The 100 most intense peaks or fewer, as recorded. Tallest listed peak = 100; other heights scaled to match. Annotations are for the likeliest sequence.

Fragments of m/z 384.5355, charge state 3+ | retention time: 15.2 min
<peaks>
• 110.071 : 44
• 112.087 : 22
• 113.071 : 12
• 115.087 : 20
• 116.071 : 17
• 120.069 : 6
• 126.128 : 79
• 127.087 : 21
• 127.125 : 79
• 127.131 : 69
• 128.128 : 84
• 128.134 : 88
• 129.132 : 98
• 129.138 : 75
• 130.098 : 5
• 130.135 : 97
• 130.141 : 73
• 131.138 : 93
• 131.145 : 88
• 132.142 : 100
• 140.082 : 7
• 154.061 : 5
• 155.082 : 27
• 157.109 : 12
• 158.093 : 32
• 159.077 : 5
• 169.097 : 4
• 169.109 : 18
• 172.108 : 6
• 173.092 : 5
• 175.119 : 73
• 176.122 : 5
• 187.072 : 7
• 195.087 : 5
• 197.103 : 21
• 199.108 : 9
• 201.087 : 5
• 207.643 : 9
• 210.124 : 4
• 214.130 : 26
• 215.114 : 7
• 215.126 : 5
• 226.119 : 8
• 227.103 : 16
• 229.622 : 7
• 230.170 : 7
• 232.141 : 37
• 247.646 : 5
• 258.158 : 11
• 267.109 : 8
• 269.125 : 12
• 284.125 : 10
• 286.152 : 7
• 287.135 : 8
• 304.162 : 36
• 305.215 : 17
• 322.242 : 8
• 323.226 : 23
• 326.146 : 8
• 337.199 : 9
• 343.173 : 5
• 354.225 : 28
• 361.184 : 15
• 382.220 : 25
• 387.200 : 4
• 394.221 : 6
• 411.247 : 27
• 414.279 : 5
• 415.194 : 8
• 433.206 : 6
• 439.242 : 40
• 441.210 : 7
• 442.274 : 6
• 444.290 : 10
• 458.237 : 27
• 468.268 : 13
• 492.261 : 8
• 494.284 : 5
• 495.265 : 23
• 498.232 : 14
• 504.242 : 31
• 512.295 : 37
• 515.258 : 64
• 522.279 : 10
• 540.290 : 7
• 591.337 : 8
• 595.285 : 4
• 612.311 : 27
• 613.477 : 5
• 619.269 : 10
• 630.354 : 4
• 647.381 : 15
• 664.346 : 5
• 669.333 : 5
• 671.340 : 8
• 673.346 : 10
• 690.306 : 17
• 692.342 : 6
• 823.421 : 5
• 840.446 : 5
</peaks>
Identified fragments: y1 = 175.119, y2 = 232.141, y3 = 361.184, y4 = 458.237, y4^2 = 229.622, y5 = 515.258, y6 = 612.311, b2 = 214.130, b4 = 382.220, b5 = 439.242, b6 = 540.290, y1-H2O = 157.109, y1-NH3 = 158.093, y2-NH3 = 215.114, y3-H2O = 343.173, y4-NH3 = 441.210, y5-NH3 = 498.232, y6-NH3 = 595.285, b2-NH3 = 197.103, b6-H2O = 522.279, a4 = 354.225, a5 = 411.247, a6 = 512.295, GPA internal = 226.119, GPE internal = 284.125, imm R-NH3 = 112.087, reporter ion = 126.128, reporter ion = 127.125, reporter ion = 127.131, reporter ion = 128.128, reporter ion = 128.134, reporter ion = 129.132, reporter ion = 129.138, reporter ion = 130.135, reporter ion = 130.141, reporter ion = 131.138, reporter ion = 131.145, reporter ion = 132.142, y1 isotope = 176.122
Sequence: RGPAGTPGPEGR [0.99]
Elemental formula: C47H78N18O16
Calculated mass: 1150.5843 Da
Species: Mus musculus
Residues whose order the peaks leave open: R1-G2, P3-A4

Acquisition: The analysed material came from Mus musculus. Experimental condition: material: chondrocytes; extract: total protein (unenriched); fraction: 08. The protease here was trypsin. The instrument was Orbitrap Fusion Lumos.